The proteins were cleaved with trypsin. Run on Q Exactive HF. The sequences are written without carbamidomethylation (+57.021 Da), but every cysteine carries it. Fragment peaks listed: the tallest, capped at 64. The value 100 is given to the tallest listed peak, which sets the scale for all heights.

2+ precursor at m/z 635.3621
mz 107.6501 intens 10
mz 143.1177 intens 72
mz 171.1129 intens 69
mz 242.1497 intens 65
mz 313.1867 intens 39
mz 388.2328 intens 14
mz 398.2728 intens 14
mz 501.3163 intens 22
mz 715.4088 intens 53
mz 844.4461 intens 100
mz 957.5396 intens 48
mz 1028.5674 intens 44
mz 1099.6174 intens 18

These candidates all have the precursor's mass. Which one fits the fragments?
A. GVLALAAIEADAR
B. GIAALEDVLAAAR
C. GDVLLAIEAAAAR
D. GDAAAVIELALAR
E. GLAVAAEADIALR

Answer: B, GIAALEDVLAAAR. b and y ion matches: 0 for A, 10 for B, 1 for C, 0 for D and 4 for E.

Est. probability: 99%
Fragment matches: y4 388.2328, y5 501.3163, y7 715.4088, y8 844.4461, y9 957.5396, y10 1028.5674, y11 1099.6174, b2 171.1129, b3 242.1497, b4 313.1867, a2 143.1177